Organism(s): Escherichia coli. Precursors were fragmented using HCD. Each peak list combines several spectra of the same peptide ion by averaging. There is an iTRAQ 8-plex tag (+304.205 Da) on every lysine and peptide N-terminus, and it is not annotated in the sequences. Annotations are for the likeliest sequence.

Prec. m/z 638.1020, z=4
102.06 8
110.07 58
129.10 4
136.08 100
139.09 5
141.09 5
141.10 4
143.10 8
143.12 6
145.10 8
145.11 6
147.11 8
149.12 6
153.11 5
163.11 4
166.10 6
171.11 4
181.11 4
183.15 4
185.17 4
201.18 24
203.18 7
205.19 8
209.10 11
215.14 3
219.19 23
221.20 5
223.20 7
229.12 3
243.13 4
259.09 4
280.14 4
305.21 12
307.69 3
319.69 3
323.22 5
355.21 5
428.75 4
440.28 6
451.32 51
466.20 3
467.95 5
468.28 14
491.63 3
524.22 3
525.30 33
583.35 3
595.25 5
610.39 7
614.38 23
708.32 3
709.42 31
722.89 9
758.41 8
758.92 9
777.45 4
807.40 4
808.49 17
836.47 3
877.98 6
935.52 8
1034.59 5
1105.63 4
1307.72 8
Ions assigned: [(451.32, "y1 +K"), (614.38, "y2 +Y"), (307.69, "y2²⁺"), (777.45, "y3 +Y"), (935.52, "y5 +GT"), (1034.59, "y6 +V"), (1105.63, "y7 +A"), (468.28, "b1 +Y"), (525.30, "b2 +G"), (709.42, "b4 +IA"), (808.49, "b5 +V"), (1307.72, "b10"), (722.89, "b11²⁺ +H"), (758.41, "b12²⁺ +A"), (836.47, "b14²⁺ +VG"), (877.98, "b15-H2O²⁺"), (440.28, "a1"), (610.39, "a3"), (143.12, "internal GI-CO"), (171.11, "internal GI"), (181.11, "internal AH-CO"), (209.10, "internal AH"), (215.14, "internal IE-CO"), (243.13, "internal IE"), (280.14, "internal AAH"), (102.06, "imm. E"), (110.07, "imm. H"), (136.08, "imm. Y"), (305.21, "whole tag"), (758.92, "b12²⁺ M+1")]
Possible peptides:
* YGIAVIEDAAHAVGTYYK | secure
Modified residues: only the fixed ones
Formula: C104[13C]14H181N27[15N]2O33
Calculated monoisotopic mass: 2548.3787 Da
Explained intensity: 69%
Bond coverage: 12 of 17
From protein: UDP-4-amino-4-deoxy-L-arabinose--oxoglutarate aminotransferase (arnB, P77690)
Position in protein: 153-170
Order not fixed by the main ion series: I3-A4, I6-A10